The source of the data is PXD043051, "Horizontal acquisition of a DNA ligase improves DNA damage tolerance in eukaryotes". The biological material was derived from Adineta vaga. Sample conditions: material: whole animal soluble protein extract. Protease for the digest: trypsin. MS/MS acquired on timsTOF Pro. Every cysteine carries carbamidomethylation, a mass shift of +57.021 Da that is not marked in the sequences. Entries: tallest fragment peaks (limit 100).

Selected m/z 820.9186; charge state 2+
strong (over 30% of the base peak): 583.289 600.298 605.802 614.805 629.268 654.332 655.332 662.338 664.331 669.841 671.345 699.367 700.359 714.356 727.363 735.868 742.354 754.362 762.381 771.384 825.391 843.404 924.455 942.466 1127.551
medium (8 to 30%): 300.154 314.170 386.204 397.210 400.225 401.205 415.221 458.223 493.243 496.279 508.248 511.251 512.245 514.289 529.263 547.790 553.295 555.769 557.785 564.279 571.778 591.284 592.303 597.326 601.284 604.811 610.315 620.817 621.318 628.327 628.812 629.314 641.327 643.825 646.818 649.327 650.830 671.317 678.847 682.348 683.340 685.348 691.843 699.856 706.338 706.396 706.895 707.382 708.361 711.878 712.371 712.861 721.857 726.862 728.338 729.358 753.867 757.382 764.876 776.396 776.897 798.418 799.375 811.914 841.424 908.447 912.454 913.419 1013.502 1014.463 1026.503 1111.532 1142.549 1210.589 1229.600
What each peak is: 300.154 = b3; 401.205 = b4; 458.223 = internal-TLDQ; 496.279 = b5-H2O; 514.289 = b5; 529.263 = y4; 547.790 = b10-H2O++; 555.769 = y9-NH3++; 564.279 = y9++; 620.817 = y10++; 621.318 = y10++ iso1; 629.314 = b6; 662.338 = y11-H2O++; 671.345 = y11++; 682.348 = b12-NH3++; 754.362 = y6-NH3; 757.382 = b7; 771.384 = y6; 811.914 = parent-H2O++; 1127.551 = y9
Best hit: IADTLDQLNKHMNK, 90%
Modifications: none
Formula: C69H117N21O23S
Precursor error: -7.6 ppm
Bond coverage: 7 of 13
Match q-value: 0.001
Order taken from the database: I1-D3, N9-K10, H11-K14